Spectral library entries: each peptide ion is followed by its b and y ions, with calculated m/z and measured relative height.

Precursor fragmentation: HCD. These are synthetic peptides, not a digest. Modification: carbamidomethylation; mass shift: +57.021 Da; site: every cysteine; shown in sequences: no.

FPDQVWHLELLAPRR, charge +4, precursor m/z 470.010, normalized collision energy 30
- 175.119[12] <y1>
- 214.640[2] <y3^2>
- 245.128[4] <b2>
- 306.701[2] <y5^2>
- 360.155[1] <b3>
- 363.243[13] <y6^2>
- 368.893[14] <y9^3>
- 427.764[21] <y7^2>
- 428.273[18] <y3>
- 430.919[9] <y10^3>
- 455.714[1] <b7^2>
- 463.942[7] <y11^3>
- 484.306[54] <y8^2>
- 499.310[5] <y4>
- 506.628[9] <y12^3>
- 544.970[51] <y13^3>
- 552.835[63] <y9^2>
- 577.321[64] <y14^3>
- 612.394[4] <y5>
- 645.875[100] <y10^2>
- 695.409[49] <y11^2>
- 725.478[3] <y6>
- 759.439[25] <y12^2>
- 816.952[40] <y13^2>
- 854.521[4] <y7>
- 967.605[3] <y8>

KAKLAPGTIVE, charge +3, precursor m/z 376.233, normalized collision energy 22
- 148.060[100] <y1>
- 200.139[41] <b2>
- 247.129[12] <y2>
- 384.242[29] <b8^2>
- 440.784[92] <b9^2>
- 490.319[22] <b10^2>
- 767.477[30] <b8>
- 880.561[27] <b9>

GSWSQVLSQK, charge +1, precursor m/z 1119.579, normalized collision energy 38
- 145.061[14] <b2>
- 147.113[38] <y1>
- 331.140[33] <b3>
- 362.203[100] <y3>
- 418.172[60] <b4>
- 475.287[56] <y4>
- 546.231[27] <b5>
- 574.356[20] <y5>

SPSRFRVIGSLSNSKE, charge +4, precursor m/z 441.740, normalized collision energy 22
- 148.060[8] <y1>
- 182.097[1] <y3^2>
- 239.119[1] <y4^2>
- 276.155[4] <y2>
- 282.635[9] <y5^2>
- 334.194[1] <b9^3>
- 339.177[2] <y6^2>
- 363.187[11] <y3>
- 382.693[1] <y7^2>
- 429.910[6] <b12^3>
- 472.277[1] <b8^2>
- 477.230[29] <y4>
- 500.788[7] <b9^2>
- 517.280[4] <y10^2>
- 539.634[2] <b15^3>
- 544.304[100] <b10^2>
- 559.641[1] <y15^3>
- 564.262[30] <y5>
- 600.846[63] <b11^2>
- 644.362[8] <b12^2>
- 701.383[1] <b13^2>

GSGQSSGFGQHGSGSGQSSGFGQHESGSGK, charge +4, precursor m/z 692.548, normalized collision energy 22
- 145.061[7] <b2>
- 147.113[1] <y1>
- 202.082[1] <b3>
- 204.134[1] <y2>
- 330.141[11] <b4>
- 348.188[1] <y4>
- 351.164[1] <y7^2>
- 393.179[1] <y12^3>
- 417.173[7] <b5>
- 435.220[1] <y5>
- 443.704[1] <y9^2>
- 504.205[3] <b6>
- 515.720[1] <b11^2>
- 517.239[1] <y10^2>
- 544.231[1] <b12^2>
- 545.749[1] <y11^2>
- 561.226[1] <b7>
- 564.262[1] <y6>
- 587.747[1] <b13^2>
- 589.265[1] <y12^2>
- 616.258[1] <b14^2>
- 625.605[2] <y20^3>
- 632.781[2] <y13^2>
- 659.774[1] <b15^2>
- 668.291[1] <y21^3>
- 687.299[14] <y22^3>
- 688.285[100] <b16^2>
- 696.811[1] <y14^2>
- 701.321[1] <y7>
- 708.295[1] <b8>
- 725.321[2] <y15^2>
- 735.309[1] <b24^3>
- 736.321[4] <y23^3>
- 752.314[1] <b17^2>
- 755.329[22] <y24^3>
- 768.837[1] <y16^2>
- 778.324[1] <b25^3>
- 784.339[35] <y25^3>
- 797.348[2] <y17^2>
- 807.334[1] <b26^3>
- 813.350[40] <y26^3>
- 829.380[1] <y8>
- 840.864[1] <y18^2>
- 856.036[2] <y27^3>
- 869.375[4] <y19^2>
- 875.043[7] <y28^3>
- 886.401[1] <y9>

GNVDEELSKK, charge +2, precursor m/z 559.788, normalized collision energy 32
- 147.113[18] <y1>
- 172.072[97] <b2>
- 271.140[14] <b3>
- 275.208[11] <y2>
- 362.240[20] <y3>
- 367.208[3] <y6^2>
- 386.167[5] <b4>
- 424.722[6] <y7^2>
- 474.256[37] <y8^2>
- 475.324[14] <y4>
- 515.210[2] <b5>
- 531.277[10] <y9^2>
- 604.366[18] <y5>
- 644.252[3] <b6>
- 733.409[36] <y6>
- 757.336[2] <b7>
- 844.368[1] <b8>
- 848.436[100] <y7>
- 947.504[34] <y8>
- 972.463[1] <b9>

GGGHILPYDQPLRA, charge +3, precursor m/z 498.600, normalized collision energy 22
- 228.650[25] <y4^2>
- 246.156[4] <y2>
- 316.679[21] <b7^2>
- 350.193[4] <y6^2>
- 359.240[4] <y3>
- 398.211[17] <b8^2>
- 422.215[6] <b5>
- 455.725[25] <b9^2>
- 456.293[100] <y4>
- 480.251[15] <y8^2>
- 519.754[18] <b10^2>
- 535.299[41] <b6>
- 584.352[17] <y5>
- 632.352[7] <b7>
- 699.378[23] <y6>
- 795.415[18] <b8>
- 862.442[4] <y7>
- 910.442[17] <b9>
- 1038.500[9] <b10>

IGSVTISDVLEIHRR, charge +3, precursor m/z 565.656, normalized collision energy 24
- 171.113[18] <b2>
- 175.119[4] <y1>
- 258.145[8] <b3>
- 357.213[2] <b4>
- 461.783[6] <y7^2>
- 519.296[4] <y8^2>
- 562.812[21] <y9^2>
- 619.354[21] <y10^2>
- 669.878[92] <y11^2>
- 719.412[27] <y12^2>
- 762.928[58] <y13^2>
- 791.439[100] <y14^2>

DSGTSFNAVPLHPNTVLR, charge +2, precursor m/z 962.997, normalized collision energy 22
- 175.119[1] <y1>
- 699.415[27] <y6>
- 709.279[3] <b7>
- 739.417[2] <y13^2>
- 780.316[13] <b8>
- 782.933[5] <y14^2>
- 836.474[9] <y7>
- 861.968[5] <y16^2>
- 879.384[35] <b9>
- 905.484[29] <y17^2>
- 1046.611[100] <y9>
- 1089.521[2] <b11>
- 1145.679[9] <y10>
- 1216.716[2] <y11>
- 1226.580[20] <b12>
- 1330.759[2] <y12>

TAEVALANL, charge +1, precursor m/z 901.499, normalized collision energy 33
- 173.092[46] <b2>
- 246.145[19] <y2>
- 302.135[100] <b3>
- 317.182[9] <y3>
- 401.203[49] <b4>
- 430.266[4] <y4>
- 472.240[69] <b5>
- 501.303[1] <y5>
- 585.324[22] <b6>
- 656.361[7] <b7>

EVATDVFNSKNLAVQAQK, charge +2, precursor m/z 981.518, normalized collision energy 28
- 147.113[19] <y1>
- 229.118[29] <b2>
- 275.171[36] <y2>
- 300.155[24] <b3>
- 346.208[77] <y3>
- 401.203[7] <b4>
- 474.267[98] <y4>
- 516.230[44] <b5>
- 573.336[50] <y5>
- 615.298[41] <b6>
- 644.373[47] <y6>
- 674.373[24] <y12^2>
- 695.354[8] <b13^2>
- 723.907[75] <y13^2>
- 757.457[9] <y7>
- 762.367[19] <b7>
- 831.944[60] <y15^2>
- 844.436[10] <b16^2>
- 867.463[100] <y16^2>
- 871.500[56] <y8>
- 916.997[9] <y17^2>
- 999.595[28] <y9>
- 1086.627[45] <y10>
- 1200.670[79] <y11>
- 1318.664[21] <b12>
- 1347.738[96] <y12>
- 1389.701[21] <b13>
- 1446.806[23] <y13>
- 1488.769[24] <b14>
- 1561.833[8] <y14>

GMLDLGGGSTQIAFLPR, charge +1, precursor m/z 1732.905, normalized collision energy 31
- 175.119[2] <y1>
- 272.172[11] <y2>
- 385.256[5] <y3>
- 532.324[3] <y4>
- 603.361[4] <y5>
- 716.445[3] <y6>
- 788.361[2] <b9>
- 844.504[4] <y7>
- 889.408[3] <b10>
- 945.552[3] <y8>
- 1017.467[4] <b11>
- 1089.605[3] <y10>
- 1130.551[4] <b12>
- 1146.627[2] <y11>
- 1201.588[2] <b13>
- 1203.648[5] <y12>
- 1316.732[100] <y13>
- 1348.657[4] <b14>
- 1431.759[3] <y14>
- 1461.741[3] <b15>

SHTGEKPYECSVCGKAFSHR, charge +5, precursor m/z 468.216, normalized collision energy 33
- 156.593[2] <y2^2>
- 175.119[17] <y1>
- 225.098[54] <b2>
- 312.178[11] <y2>
- 321.492[7] <y8^3>
- 326.146[10] <b3>
- 343.826[2] <b9^3>
- 373.209[7] <y6^2>
- 399.210[24] <y3>
- 401.720[22] <y7^2>
- 450.714[13] <b8^2>
- 481.735[100] <y8^2>
- 512.210[8] <b5>
- 515.235[16] <b9^2>
- 531.269[13] <y9^2>
- 546.278[29] <y4>
- 574.785[10] <y10^2>
- 595.251[6] <b10^2>
- 617.315[52] <y5>
- 638.767[5] <b11^2>
- 640.305[6] <b6>
- 654.800[6] <y11^2>
- 745.410[7] <y6>
- 802.432[11] <y7>
- 849.380[6] <y14^2>
- 962.463[5] <y8>

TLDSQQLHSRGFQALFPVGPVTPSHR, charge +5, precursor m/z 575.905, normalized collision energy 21
- 175.119[2] <y1>
- 215.139[71] <b2>
- 248.635[31] <y4^2>
- 299.159[18] <y5^2>
- 330.166[6] <b3>
- 349.530[19] <y10^3>
- 397.219[69] <y7^2>
- 398.552[8] <y11^3>
- 399.210[6] <y3>
- 425.730[100] <y8^2>
- 475.264[4] <y9^2>
- 496.263[99] <y4>
- 500.251[3] <b13^3>
- 523.791[83] <y10^2>
- 523.930[18] <b14^3>
- 561.625[15] <b15^3>
- 570.642[6] <y16^3>
- 597.310[77] <y5>
- 597.325[77] <y11^2>
- 610.648[17] <b16^3>
- 642.999[10] <b17^3>
- 676.022[4] <b18^3>
- 695.029[7] <b19^3>
- 696.379[18] <y6>
- 697.373[8] <y19^3>
- 749.873[3] <b13^2>
- 760.403[6] <b21^3>
- 785.392[37] <b14^2>
- 786.399[12] <b7>
- 793.432[15] <y7>
- 841.934[62] <b15^2>
- 850.453[26] <y8>
- 915.468[68] <b16^2>
- 1013.529[3] <b18^2>
- 1042.040[5] <b19^2>